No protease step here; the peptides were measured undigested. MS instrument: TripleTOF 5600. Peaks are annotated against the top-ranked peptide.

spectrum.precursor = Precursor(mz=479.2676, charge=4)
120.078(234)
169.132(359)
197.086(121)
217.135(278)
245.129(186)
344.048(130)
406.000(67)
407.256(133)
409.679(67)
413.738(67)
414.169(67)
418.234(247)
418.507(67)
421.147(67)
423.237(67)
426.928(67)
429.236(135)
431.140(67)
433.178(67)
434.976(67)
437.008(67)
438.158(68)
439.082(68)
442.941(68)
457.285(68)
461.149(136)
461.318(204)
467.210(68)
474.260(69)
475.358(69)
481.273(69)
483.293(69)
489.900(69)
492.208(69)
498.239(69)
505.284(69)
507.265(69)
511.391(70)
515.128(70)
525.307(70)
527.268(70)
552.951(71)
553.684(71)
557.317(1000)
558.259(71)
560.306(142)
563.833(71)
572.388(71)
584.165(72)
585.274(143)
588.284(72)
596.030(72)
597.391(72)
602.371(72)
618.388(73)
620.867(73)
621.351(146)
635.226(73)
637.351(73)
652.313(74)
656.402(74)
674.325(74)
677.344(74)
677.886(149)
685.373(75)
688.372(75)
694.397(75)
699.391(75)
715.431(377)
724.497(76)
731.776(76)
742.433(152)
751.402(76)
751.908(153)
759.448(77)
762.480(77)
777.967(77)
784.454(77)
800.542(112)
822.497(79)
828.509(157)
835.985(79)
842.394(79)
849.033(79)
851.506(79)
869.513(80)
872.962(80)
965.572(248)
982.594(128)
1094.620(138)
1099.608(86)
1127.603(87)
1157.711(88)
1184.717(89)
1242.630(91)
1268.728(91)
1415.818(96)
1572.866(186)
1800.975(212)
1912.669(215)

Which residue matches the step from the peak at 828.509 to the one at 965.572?
Difference 137.063, in line with histidine (H) (residue mass 137.059).

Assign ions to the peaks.
557.317: y14 3+, 715.431: y6, 217.135: a2, 965.572: y8, 418.234: y14 4+, 120.078: immonium F, 1800.975: y15, 1572.866: y13, 245.129: b2, 828.509: y7, 742.433: y12-H2O 2+, 677.886: y11 2+, 621.351: y10 2+, 560.306: b5, 1094.620: y9, 751.402: y12 2+, 527.268: int IFEH, 483.293: y8 2+, 474.260: y4

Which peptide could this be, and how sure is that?
1. IMPAFIFEHIIKRMAP 0.99